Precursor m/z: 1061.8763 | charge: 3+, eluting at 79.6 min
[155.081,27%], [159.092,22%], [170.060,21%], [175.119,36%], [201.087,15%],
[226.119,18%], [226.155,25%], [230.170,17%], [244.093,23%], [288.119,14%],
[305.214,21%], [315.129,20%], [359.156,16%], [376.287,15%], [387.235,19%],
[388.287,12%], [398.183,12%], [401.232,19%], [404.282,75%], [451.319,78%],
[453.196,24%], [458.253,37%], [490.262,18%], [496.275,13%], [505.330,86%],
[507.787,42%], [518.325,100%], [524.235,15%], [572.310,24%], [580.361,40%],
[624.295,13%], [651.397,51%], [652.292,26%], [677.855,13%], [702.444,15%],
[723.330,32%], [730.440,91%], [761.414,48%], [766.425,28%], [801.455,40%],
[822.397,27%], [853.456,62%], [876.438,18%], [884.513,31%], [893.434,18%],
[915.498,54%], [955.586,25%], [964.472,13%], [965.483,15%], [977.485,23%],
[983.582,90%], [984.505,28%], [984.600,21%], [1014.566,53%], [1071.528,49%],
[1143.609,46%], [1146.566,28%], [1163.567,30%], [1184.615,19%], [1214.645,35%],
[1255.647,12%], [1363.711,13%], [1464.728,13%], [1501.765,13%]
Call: [+304.2071]-VNPWNVEATGEALNEALSMSDAEK[+304.2071], probability 99%
Theoretical neutral mass: 3182.6051 Da
Precursor error: +0.6 ppm
Matched intensity: 47%
Bonds covered: 17 of 23
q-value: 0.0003
Source protein: Probable alpha,alpha-trehalose-phosphate synthase [UDP-forming] 7 (TPS7, Q9LMI0)
Position in protein: 488-511
Organism: Arabidopsis thaliana
Neutral mass: 3182.607 Da
Order not shown by the fragments: P3-W4, T9-E11, A12-E15
Annotated peaks:
[155.081,27%] = ?, [159.092,22%] = immonium W, [170.060,21%] = ?, [175.119,36%] = ?, [201.087,15%] = internal-EA,
[226.119,18%] = ?, [226.155,25%] = ?, [230.170,17%] = ?, [244.093,23%] = internal-NE, [288.119,14%] = internal-TGE,
[305.214,21%] = intact tag, [315.129,20%] = internal-NEA, [359.156,16%] = internal-EATG, [376.287,15%] = a1, [387.235,19%] = ?,
[388.287,12%] = ?, [398.183,12%] = internal-NPW, [401.232,19%] = ?, [404.282,75%] = b1, [451.319,78%] = y1,
[453.196,24%] = ?, [458.253,37%] = ?, [490.262,18%] = ?, [496.275,13%] = ?, [505.330,86%] = ?,
[507.787,42%] = ?, [518.325,100%] = b2, [524.235,15%] = ?, [572.310,24%] = ?, [580.361,40%] = y2,
[624.295,13%] = ?, [651.397,51%] = y3, [652.292,26%] = ?, [677.855,13%] = ?, [702.444,15%] = ?,
[723.330,32%] = ?, [730.440,91%] = ?, [761.414,48%] = ?, [766.425,28%] = y4, [801.455,40%] = b4,
[822.397,27%] = ?, [853.456,62%] = y5, [876.438,18%] = ?, [884.513,31%] = ?, [893.434,18%] = ?,
[915.498,54%] = b5, [955.586,25%] = ?, [964.472,13%] = ?, [965.483,15%] = ?, [977.485,23%] = ?,
[983.582,90%] = ?, [984.505,28%] = y6, [984.600,21%] = ?, [1014.566,53%] = b6, [1071.528,49%] = y7,
[1143.609,46%] = b7, [1146.566,28%] = ?, [1163.567,30%] = ?, [1184.615,19%] = y8, [1214.645,35%] = b8,
[1255.647,12%] = y9, [1363.711,13%] = ?, [1464.728,13%] = ?, [1501.765,13%] = b11

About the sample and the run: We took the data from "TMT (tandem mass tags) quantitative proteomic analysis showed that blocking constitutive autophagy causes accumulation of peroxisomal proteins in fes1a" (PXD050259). The analysed material came from Arabidopsis thaliana. Sample details: material: seedlings; medium: MS solid medium. The proteins had been digested by trypsin. Acquisition details: instrument Q Exactive HF, fragmentation HCD.